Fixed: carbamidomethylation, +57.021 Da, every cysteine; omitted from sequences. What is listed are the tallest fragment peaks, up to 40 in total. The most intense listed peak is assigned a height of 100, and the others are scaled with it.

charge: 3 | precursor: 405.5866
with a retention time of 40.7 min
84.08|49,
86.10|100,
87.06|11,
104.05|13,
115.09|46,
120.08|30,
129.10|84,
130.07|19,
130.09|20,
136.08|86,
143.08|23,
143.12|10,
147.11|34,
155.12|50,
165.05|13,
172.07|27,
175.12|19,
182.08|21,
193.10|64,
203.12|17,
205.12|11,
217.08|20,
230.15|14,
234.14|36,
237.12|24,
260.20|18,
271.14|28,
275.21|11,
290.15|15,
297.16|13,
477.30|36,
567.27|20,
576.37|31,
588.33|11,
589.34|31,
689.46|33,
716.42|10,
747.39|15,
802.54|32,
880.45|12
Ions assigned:
147.11,y1 +K
275.21,y2 +K
477.30,y4 +TT
576.37,y5 +V
689.46,y6 +L
802.54,y7 +I
143.08,b2 +AA
129.10,y1-H2O
130.09,y1-NH3
230.15,y4-H2O²⁺
115.09,a2
271.14,internal NGV
84.08,immonium K-NH3
86.10,immonium L/I
87.06,immonium N
First choice: AANGVILVTTKK (firm)
Modifications: none
Theoretical neutral mass: 1213.7394 Da
Bonds covered: 7 of 11
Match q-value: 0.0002
Measured neutral mass: 1213.738 Da
Residues whose order the peaks leave open: N3-V5

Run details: Species of origin: Segatella baroniae B14. The sample: strain: B14; material: cells; medium: M2-B. The protein sample was treated with trypsin for digestion. The peptide ions were fragmented by HCD; the mass spectrometer was Q Exactive HF.